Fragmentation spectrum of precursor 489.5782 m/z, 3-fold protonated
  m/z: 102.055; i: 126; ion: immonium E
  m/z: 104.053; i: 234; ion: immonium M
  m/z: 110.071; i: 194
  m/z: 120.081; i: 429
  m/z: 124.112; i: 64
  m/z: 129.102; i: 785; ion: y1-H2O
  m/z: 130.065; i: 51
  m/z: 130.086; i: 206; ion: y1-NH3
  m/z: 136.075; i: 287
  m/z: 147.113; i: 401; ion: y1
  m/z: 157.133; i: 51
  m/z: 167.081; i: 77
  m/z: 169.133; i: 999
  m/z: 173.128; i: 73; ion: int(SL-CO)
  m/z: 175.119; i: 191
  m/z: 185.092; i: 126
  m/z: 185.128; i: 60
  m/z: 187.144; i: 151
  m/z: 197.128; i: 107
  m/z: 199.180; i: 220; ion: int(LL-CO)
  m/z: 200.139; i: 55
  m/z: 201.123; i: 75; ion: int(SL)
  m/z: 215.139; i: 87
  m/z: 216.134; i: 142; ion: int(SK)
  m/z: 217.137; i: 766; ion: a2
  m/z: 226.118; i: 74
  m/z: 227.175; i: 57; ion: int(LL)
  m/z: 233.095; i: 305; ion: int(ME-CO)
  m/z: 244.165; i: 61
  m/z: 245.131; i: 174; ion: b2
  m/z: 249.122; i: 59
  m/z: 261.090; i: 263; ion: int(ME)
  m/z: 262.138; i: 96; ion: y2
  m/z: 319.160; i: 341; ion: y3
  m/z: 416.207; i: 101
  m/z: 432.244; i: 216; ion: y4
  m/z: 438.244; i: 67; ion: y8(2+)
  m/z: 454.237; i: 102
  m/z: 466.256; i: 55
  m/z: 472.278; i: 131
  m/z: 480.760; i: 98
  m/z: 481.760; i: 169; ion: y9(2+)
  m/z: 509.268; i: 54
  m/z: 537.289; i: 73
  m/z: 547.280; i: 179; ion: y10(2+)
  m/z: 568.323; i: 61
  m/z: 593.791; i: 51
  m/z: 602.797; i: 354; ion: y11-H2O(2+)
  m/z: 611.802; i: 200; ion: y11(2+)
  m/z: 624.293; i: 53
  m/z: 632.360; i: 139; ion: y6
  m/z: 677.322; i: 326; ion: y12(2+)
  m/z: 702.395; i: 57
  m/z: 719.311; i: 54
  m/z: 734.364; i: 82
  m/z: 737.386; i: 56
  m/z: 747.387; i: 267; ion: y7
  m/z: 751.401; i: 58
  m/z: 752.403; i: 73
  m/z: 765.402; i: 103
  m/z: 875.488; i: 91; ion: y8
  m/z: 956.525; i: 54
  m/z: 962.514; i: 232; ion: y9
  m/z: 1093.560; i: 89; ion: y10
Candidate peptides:
* LMEMSKDSLLGDK | 99%
Modifications: none; Bonds covered: 11 of 12; Measured neutral mass: 1465.713 Da

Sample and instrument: Organisms in this study: Homo sapiens and Mus musculus. Cleaved with trypsin. Source instrument: Q Exactive.